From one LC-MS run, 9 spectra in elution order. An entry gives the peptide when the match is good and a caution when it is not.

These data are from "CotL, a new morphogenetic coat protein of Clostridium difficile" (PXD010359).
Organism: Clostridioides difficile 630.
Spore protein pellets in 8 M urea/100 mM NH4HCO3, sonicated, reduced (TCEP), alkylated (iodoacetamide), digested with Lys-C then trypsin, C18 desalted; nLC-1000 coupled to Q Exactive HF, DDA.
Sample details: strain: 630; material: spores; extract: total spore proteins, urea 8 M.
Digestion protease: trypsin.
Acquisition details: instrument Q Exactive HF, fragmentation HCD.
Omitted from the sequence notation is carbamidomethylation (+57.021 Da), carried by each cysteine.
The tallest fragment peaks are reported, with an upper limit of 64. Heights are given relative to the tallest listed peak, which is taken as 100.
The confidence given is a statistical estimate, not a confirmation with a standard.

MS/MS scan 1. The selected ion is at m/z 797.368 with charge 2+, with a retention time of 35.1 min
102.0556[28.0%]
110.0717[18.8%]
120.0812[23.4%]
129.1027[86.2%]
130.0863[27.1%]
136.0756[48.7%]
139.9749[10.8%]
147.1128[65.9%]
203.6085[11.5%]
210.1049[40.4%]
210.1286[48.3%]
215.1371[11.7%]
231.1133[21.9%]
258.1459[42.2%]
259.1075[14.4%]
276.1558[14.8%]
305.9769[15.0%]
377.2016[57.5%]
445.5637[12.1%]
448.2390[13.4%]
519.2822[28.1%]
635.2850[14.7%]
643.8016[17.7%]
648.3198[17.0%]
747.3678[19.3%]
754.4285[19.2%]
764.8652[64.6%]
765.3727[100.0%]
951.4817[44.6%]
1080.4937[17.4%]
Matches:
1. IEM(+15.99)DHGFVEAATEK at M+1: 99%
Modifications: oxidation on M3; Monoisotopic mass: 1591.7188 Da; Explained intensity: 67%; Residues whose order the peaks leave open: I1-H5, G6-V8
Annotation: 102.0556 is Imm-E | 110.0717 is Imm-H | 120.0812 is Imm-F | 129.1027 is y1-H2O | 130.0863 is y1-NH3 | 147.1128 is y1 | 215.1371 is a2 | 258.1459 is y2-H2O | 276.1558 is y2 | 377.2016 is y3 | 448.2390 is y4 | 519.2822 is y5 | 648.3198 is y6 | 764.8652 is precursor-CH4SO^2+ | 765.3727 is precursor-CH4SO^2+ 13C | 951.4817 is y9

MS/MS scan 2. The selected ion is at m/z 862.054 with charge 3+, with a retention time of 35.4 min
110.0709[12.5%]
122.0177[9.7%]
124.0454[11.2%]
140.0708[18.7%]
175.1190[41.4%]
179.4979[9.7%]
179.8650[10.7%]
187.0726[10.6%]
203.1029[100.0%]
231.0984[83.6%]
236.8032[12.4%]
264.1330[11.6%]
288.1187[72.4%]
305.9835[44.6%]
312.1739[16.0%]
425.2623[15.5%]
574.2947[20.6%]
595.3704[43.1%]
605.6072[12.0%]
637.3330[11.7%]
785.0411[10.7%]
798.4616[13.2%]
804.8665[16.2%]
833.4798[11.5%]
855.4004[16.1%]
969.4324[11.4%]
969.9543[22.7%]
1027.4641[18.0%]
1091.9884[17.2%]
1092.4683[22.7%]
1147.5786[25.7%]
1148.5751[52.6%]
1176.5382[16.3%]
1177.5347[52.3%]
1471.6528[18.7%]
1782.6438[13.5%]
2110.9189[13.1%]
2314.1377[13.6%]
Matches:
1. TEGLQDTQ(+0.98)THYCPGCTHGIIHR at M+2: 85%
2. something else: 15%
Modifications: deamidation on Q8; Monoisotopic mass: 2581.1438 Da; Explained intensity: 62%; Residues whose order the peaks leave open: T1-E2, L4-Q5, T7-C12, P13-C15, T16-H17, G18-I19
Annotation: 110.0709 is Imm-H | 175.1190 is y1 | 187.0726 is int(EG) | 203.1029 is a2 | 231.0984 is b2 | 288.1187 is b3 | 312.1739 is y2 | 425.2623 is y3 | 574.2947 is y10^2+ | 595.3704 is y5 | 833.4798 is y7 | 855.4004 is precursor-H2O^3+ | 969.9543 is y16^2+ | 1027.4641 is y17^2+ | 1147.5786 is y10 | 1148.5751 is y10 13C | 1176.5382 is y20^2+

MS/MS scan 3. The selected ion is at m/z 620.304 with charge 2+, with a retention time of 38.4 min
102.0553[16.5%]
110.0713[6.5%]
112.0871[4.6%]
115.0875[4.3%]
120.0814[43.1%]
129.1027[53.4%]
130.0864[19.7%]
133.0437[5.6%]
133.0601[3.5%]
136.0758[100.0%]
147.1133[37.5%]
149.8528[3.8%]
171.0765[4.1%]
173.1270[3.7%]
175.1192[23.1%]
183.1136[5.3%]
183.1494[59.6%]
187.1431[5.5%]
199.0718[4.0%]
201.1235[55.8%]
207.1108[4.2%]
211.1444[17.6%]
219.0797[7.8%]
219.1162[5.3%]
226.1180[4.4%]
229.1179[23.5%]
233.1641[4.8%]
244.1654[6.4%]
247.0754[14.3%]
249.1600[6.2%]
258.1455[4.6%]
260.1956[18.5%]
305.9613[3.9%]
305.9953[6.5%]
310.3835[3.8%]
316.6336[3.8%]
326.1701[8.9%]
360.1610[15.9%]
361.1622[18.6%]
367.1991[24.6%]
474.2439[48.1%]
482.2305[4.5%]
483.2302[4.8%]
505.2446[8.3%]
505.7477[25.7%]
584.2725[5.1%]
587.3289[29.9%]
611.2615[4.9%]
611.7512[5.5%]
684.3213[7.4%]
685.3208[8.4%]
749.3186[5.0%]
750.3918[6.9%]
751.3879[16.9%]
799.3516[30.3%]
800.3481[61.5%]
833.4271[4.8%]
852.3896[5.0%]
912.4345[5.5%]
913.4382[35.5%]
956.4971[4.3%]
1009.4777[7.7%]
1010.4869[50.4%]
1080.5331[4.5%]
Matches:
1. VEPLDTTDGYK at M+2: 99%
Modifications: none; Monoisotopic mass: 1236.5874 Da; Explained intensity: 56%; Residues whose order the peaks leave open: V1-E2, G9-Y10
Annotation: 102.0553 is Imm-E | 129.1027 is y1-H2O | 130.0864 is y1-NH3 | 136.0758 is Imm-Y | 147.1133 is y1 | 201.1235 is a2 | 229.1179 is b2 | 326.1701 is b3 | 367.1991 is y3 | 482.2305 is y4 | 505.2446 is y9^2+ | 505.7477 is y9^2+ 13C | 684.3213 is y6 | 685.3208 is y6 13C | 799.3516 is y7 | 800.3481 is y7 13C | 912.4345 is y8 | 913.4382 is y8 13C | 1009.4777 is y9 | 1010.4869 is y9 13C

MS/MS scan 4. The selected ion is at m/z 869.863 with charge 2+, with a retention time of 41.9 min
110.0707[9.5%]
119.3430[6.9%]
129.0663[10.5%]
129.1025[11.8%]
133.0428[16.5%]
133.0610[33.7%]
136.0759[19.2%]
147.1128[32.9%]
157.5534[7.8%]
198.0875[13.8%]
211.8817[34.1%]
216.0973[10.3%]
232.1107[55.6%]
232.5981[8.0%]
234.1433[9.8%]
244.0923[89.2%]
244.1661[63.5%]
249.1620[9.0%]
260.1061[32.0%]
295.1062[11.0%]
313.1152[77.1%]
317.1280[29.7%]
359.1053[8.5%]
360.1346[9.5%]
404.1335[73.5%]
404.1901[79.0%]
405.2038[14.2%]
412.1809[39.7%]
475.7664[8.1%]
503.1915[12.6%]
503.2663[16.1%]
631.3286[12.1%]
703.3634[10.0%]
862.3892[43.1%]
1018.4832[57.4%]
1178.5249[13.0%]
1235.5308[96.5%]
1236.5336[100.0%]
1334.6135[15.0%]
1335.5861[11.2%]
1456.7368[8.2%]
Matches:
1. N(+0.98)QCVGCGVCAQVCPK at M+1: 75%
2. NQ(+0.98)CVGCGVCAQVCPK at M+1: 15%
Annotation for the leading candidate: 129.1025 is y1-H2O | 133.0428 is Imm-C(cam) | 147.1128 is y1 | 216.0973 is a2 | 232.1107 is int(CV-CO) | 244.0923 is b2 | 244.1661 is y2 | 260.1061 is int(CV) | 317.1280 is int(CVG) | 360.1346 is int(CAQ) | 404.1901 is y3 | 503.1915 is b4 | 503.2663 is y4 | 631.3286 is y5 | 862.3892 is y7 | 1018.4832 is y9 | 1178.5249 is y10 | 1235.5308 is y11 | 1236.5336 is y11 13C | 1334.6135 is y12

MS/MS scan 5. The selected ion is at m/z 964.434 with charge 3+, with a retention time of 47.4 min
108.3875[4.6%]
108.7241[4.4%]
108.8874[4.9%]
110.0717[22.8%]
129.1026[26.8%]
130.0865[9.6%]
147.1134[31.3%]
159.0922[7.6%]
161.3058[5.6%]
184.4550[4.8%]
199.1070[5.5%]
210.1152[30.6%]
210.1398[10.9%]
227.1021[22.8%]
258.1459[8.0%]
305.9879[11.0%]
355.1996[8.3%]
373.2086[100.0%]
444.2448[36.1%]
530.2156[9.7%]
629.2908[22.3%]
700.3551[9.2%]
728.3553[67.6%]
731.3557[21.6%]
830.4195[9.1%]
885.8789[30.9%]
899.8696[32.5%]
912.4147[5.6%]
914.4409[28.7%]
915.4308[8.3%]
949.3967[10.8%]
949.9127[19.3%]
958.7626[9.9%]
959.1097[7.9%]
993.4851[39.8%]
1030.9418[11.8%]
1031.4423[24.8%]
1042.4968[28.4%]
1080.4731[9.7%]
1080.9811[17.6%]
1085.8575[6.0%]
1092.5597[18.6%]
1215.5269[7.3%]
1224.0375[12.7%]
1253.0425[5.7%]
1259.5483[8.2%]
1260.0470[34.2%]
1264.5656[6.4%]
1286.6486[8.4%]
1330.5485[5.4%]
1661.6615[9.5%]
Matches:
1. RDEEVVWQCQNCGHVYVGTEAPEK at M+1: 99%
Modifications: only the fixed ones; Monoisotopic mass: 2889.2810 Da; Explained intensity: 79%; Residues whose order the peaks leave open: R1-E4, C9-C12, G18-E20, P22-E23
Annotation: 110.0717 is Imm-H | 129.1026 is y1-H2O | 130.0865 is y1-NH3 | 147.1134 is y1 | 159.0922 is Imm-W | 199.1070 is int(PE-CO) | 227.1021 is int(PE) | 258.1459 is y2-H2O | 355.1996 is y3-H2O | 373.2086 is y3 | 444.2448 is y4 | 530.2156 is b4 | 629.2908 is b5 | 728.3553 is b6 | 731.3557 is y7 | 830.4195 is y8 | 899.8696 is b14^2+ | 914.4409 is b7 | 949.3967 is b15^2+ | 993.4851 is y9 | 1030.9418 is b16^2+ | 1031.4423 is b16^2+ 13C | 1042.4968 is b8 | 1080.4731 is b17^2+ | 1080.9811 is b17^2+ 13C | 1092.5597 is y10 | 1215.5269 is b20-NH3^2+ | 1224.0375 is b20^2+ | 1259.5483 is b21^2+ | 1260.0470 is b21^2+ 13C | 1286.6486 is y12 | 1661.6615 is b13

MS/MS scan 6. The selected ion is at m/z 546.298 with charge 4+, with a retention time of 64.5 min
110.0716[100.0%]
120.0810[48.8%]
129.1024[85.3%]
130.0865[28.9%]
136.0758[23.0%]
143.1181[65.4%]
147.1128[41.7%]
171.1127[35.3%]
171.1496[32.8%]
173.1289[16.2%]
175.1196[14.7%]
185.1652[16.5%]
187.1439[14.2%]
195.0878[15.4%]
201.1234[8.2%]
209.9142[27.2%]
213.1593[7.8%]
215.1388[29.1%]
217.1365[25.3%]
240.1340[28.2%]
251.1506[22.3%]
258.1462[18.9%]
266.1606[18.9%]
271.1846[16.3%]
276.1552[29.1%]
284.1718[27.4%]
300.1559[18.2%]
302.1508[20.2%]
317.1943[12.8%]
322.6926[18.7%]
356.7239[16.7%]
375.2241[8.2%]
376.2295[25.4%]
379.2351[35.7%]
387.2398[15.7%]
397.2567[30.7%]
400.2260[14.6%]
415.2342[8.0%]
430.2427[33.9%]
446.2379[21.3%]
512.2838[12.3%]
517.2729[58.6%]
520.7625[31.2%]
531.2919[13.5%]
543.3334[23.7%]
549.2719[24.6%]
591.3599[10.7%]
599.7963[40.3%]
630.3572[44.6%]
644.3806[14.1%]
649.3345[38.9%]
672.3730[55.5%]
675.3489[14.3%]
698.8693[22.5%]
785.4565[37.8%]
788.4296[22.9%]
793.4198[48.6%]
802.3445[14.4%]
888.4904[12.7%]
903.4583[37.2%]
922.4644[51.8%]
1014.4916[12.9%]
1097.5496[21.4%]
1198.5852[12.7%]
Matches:
1. IEKGPFIVVTGHDLYDLHK at M+1: 99%
Modifications: none; Monoisotopic mass: 2180.1630 Da; Explained intensity: 53%; Residues whose order the peaks leave open: I1-F6
Annotation: 110.0716 is Imm-H | 120.0810 is Imm-F | 129.1024 is y1-H2O | 130.0865 is y1-NH3 | 136.0758 is Imm-Y | 147.1128 is y1 | 215.1388 is a2 | 240.1340 is int(VTG-H2O) | 258.1462 is int(VTG) | 266.1606 is y2-H2O | 284.1718 is y2 | 302.1508 is int(GPF) | 397.2567 is y3 | 415.2342 is int(GPFI) | 430.2427 is int(KGPF) | 512.2838 is y4 | 520.7625 is y8^2+ | 549.2719 is y9^2+ | 599.7963 is y10^2+ | 644.3806 is a6 | 649.3345 is y11^2+ | 672.3730 is b6 | 675.3489 is y5 | 698.8693 is y12^2+ | 785.4565 is b7 | 788.4296 is y6 | 903.4583 is y7 | 1097.5496 is y9 | 1198.5852 is y10

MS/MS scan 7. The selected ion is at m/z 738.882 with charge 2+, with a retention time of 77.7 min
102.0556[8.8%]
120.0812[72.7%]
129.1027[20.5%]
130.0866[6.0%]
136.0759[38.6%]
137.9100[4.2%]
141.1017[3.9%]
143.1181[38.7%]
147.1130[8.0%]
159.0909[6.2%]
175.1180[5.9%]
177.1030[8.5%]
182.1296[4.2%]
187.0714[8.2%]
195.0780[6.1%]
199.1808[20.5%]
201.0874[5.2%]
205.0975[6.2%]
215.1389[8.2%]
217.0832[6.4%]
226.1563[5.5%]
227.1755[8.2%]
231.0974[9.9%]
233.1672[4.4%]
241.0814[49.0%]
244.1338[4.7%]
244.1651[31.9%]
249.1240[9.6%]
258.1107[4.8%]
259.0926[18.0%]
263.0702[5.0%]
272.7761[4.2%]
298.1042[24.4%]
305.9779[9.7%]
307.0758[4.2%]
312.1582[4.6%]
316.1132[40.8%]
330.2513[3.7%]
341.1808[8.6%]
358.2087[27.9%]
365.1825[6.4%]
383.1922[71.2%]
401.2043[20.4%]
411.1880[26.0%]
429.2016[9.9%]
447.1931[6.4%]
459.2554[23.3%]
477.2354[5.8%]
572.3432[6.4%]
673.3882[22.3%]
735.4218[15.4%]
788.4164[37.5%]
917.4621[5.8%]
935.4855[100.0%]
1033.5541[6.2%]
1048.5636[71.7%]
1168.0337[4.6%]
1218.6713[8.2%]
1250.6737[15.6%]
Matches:
1. EEGIIFN(+0.98)TLTNPK: 99%
Modifications: deamidation on N7; Monoisotopic mass: 1475.7508 Da; Explained intensity: 70%; Residues whose order the peaks leave open: none
Annotation: 102.0556 is a1 | 120.0812 is Imm-F | 129.1027 is y1-H2O | 130.0866 is y1-NH3 | 147.1130 is y1 | 187.0714 is int(EG) | 199.1808 is int(II-CO) | 215.1389 is int(TL) | 217.0832 is int(N(+0.98)T) | 226.1563 is y2-H2O | 227.1755 is int(II) | 231.0974 is a2 | 241.0814 is b2-H2O | 244.1651 is y2 | 259.0926 is b2 | 298.1042 is b3-H2O | 316.1132 is b3 | 341.1808 is y3-NH3 | 358.2087 is y3 | 401.2043 is a4 | 411.1880 is b4-H2O | 429.2016 is b4 | 459.2554 is y4 | 477.2354 is int(IFN(+0.98)T) | 572.3432 is y5 | 673.3882 is y6 | 788.4164 is y7 | 917.4621 is y8-H2O | 935.4855 is y8 | 1048.5636 is y9 | 1218.6713 is y11

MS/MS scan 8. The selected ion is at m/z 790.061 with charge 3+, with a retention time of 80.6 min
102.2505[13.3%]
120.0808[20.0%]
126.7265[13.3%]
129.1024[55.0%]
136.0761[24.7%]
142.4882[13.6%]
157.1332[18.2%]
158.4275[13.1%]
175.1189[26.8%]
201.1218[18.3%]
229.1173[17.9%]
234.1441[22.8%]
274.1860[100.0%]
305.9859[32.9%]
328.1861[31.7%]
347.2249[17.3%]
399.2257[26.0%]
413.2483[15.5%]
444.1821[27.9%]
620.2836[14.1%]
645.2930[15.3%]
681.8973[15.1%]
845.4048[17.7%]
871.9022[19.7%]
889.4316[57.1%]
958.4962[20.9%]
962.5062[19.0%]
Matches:
1. VDIALICDADGVHVGQSDIDVR at M+1: 90%
Modifications: only the fixed ones; Monoisotopic mass: 2366.1536 Da; Explained intensity: 38%; Residues whose order the peaks leave open: V1-I3, C7-V14, G15-D20
Annotation: 175.1189 is y1 | 274.1860 is y2 | 328.1861 is b3 | 399.2257 is b4 | 871.9022 is y16^2+ | 889.4316 is y8

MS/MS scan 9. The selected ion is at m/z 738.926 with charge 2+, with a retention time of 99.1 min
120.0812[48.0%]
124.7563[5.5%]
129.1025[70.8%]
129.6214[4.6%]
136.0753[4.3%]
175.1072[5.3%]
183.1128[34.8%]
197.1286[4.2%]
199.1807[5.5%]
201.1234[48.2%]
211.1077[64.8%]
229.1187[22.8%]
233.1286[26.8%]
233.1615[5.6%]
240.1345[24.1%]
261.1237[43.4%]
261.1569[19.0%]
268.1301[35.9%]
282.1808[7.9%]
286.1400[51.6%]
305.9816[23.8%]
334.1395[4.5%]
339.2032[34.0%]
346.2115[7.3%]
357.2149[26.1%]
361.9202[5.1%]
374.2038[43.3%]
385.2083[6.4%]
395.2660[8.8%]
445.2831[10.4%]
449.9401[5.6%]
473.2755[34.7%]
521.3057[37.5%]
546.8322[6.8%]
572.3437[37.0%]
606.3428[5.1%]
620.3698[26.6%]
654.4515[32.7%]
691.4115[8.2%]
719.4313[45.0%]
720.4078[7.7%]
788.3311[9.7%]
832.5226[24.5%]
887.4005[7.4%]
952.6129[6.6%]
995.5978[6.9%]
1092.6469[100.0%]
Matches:
1. Q(+0.98)VGVPYIVVFLNK: 99%
Modifications: deamidation on Q1; Monoisotopic mass: 1475.8388 Da; Explained intensity: 72%; Residues whose order the peaks leave open: Q1-V2, F10-L11, N12-K13
Annotation: 120.0812 is Imm-F | 129.1025 is y1-H2O | 136.0753 is Imm-Y | 197.1286 is int(VP) | 201.1234 is a2 | 211.1077 is b2-H2O | 229.1187 is b2 | 233.1286 is int(PY-CO) | 261.1237 is int(PY) | 261.1569 is y2 | 268.1301 is b3-H2O | 286.1400 is b3 | 346.2115 is int(VVF) | 357.2149 is y3-NH3 | 385.2083 is b4 | 473.2755 is int(VPYI) | 521.3057 is y4 | 546.8322 is y9^2+ | 572.3437 is int(PYIVV) | 620.3698 is y5 | 719.4313 is y6 | 832.5226 is y7 | 995.5978 is y8 | 1092.6469 is y9